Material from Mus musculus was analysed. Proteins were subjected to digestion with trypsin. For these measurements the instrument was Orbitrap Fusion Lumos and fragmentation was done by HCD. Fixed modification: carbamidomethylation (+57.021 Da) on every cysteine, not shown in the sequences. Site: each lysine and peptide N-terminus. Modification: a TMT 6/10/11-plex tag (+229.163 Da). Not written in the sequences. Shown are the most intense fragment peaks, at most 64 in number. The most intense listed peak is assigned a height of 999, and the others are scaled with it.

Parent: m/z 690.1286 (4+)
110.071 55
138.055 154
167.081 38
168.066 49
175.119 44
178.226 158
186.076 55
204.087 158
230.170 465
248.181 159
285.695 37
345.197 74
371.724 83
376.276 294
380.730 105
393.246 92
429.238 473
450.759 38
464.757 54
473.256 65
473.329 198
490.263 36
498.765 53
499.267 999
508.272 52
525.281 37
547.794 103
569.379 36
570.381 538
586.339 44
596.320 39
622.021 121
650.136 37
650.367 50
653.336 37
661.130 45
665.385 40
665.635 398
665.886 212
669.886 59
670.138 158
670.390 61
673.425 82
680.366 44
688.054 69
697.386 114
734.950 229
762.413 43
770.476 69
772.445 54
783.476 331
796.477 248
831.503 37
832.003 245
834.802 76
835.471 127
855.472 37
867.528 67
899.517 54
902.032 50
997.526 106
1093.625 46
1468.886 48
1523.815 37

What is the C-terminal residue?
Lysine [K].

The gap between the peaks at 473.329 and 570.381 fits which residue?
The separation is 97.052, consistent with proline (P) at residue mass 97.053.

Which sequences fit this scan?
* DQLRDAS[Phospho]PPPAFKPEPPK 99%

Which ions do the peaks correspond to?
- 230.17: cleaved tag
- 285.70: y3++
- 345.20: b1
- 371.72: b4++
- 376.28: y1
- 429.24: b5++
- 464.76: b6++
- 473.26: b2
- 473.33: y2
- 499.27: b7-H3PO4++
- 547.79: b8-H3PO4++
- 570.38: y3
- 586.34: b3
- 596.32: b9-H3PO4++
- 665.64: parent-H3PO4++++
- 665.89: parent-H3PO4++++ M+1
- 673.43: int. PAFK
- 680.37: b11-H3PO4++
- 734.95: y9++
- 762.41: y16+++
- 770.48: int. PPAFK
- 783.48: y10++
- 796.48: y5
- 832.00: y11++
- 867.53: int. PPPAFK
- 899.52: int. PAFKPE
- 902.03: y13-H3PO4++
- 997.53: b7-H3PO4
- 1468.89: y9

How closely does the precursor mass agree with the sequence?
Theoretical m/z = 690.1291, thus error = -0.7 ppm.

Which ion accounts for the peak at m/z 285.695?
It is y3++ at m/z 285.695: the last 3 residues (PPK), charge 2+.

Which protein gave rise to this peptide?
Tight junction protein 2 (Tjp2, Q9Z0U1), residues 962 to 979.

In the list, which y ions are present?
y1, y2, y3, y5, y9, y10, y11 and y16.